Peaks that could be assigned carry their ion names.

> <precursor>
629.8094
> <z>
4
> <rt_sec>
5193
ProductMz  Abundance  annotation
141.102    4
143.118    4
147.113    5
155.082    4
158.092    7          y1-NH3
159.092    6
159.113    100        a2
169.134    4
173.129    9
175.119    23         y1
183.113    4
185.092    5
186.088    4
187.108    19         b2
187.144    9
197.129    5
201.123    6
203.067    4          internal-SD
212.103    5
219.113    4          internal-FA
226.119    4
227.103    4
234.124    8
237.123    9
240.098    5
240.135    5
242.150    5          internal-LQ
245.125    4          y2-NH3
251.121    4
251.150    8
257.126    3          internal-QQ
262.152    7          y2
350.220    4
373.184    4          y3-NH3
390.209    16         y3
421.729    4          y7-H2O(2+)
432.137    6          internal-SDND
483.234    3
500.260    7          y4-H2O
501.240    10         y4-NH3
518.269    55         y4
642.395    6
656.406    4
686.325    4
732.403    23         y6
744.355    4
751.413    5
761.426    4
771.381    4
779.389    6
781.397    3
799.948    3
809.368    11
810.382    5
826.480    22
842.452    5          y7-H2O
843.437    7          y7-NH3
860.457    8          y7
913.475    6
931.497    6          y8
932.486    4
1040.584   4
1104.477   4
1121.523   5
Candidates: {"SVSDNDIRKYEMFAQTLQQSR": 0.90}
Theoretical neutral mass: 2515.2125 Da
Error: -1.6 ppm
Backbone bonds with an ion: 8 of 20
Taxon: Equus caballus
Residues the ladder does not order: S1-V2, S3-F13, T16-L17

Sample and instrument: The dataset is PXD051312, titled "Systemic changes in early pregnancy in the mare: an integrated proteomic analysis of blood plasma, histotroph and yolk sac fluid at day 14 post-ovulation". organism=Equus caballus. The study examines systemic proteome changes in early equine pregnancy by comparing blood plasma from pregnant and non-pregnant Thoroughbred mares at day 14 after ovulation. Plasma results were aligned with proteomes of uterine fluid (histotroph) and conceptus yolk sac fluid from 14-day pregnant mares. Proteolysis: trypsin. MS/MS fragmentation: HCD.